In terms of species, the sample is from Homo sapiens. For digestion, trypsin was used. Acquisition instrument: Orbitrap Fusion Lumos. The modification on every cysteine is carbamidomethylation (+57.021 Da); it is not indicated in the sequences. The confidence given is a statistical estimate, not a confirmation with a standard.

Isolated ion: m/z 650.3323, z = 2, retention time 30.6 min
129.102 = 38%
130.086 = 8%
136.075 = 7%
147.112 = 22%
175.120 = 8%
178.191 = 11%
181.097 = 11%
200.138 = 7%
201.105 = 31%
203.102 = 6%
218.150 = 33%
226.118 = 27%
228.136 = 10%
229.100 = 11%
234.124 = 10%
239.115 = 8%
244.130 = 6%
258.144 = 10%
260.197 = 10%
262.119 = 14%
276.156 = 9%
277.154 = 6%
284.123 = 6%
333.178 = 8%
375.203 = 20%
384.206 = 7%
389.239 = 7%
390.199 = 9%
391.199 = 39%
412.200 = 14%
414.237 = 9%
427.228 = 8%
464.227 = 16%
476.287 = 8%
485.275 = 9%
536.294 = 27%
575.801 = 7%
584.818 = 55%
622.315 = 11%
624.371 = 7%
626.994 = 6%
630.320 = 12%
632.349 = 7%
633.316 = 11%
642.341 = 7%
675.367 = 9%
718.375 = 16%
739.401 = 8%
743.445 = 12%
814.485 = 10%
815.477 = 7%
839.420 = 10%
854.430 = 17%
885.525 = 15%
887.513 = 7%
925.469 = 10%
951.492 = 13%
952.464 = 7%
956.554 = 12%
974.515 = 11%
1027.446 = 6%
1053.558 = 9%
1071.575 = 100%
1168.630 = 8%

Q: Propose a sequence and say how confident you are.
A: MPPGEIKVDDAK, confident

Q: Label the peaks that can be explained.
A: y(1) = 147.112 | y(2) = 218.150 | y(3) = 333.178 | y(6) = 675.367 | y(9) = 974.515 | y(10) = 1071.575 | y(10)^2 = 536.294 | y(11) = 1168.630 | y(11)^2 = 584.818 | b(2) = 229.100 | y(1)-H2O = 129.102 | y(1)-NH3 = 130.086 | y(2)-H2O = 200.138 | y(10)-H2O = 1053.558 | y(11)-H2O^2 = 575.801 | a(2) = 201.105 | PGE internal = 284.123 | PGEIKV internal = 624.371

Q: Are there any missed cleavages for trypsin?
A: The enzyme failed to cut after K7, giving a count of 1.

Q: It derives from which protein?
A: NADH dehydrogenase [ubiquinone] iron-sulfur protein 2, mitochondrial (NDUFS2, O75306), residues 351 to 362.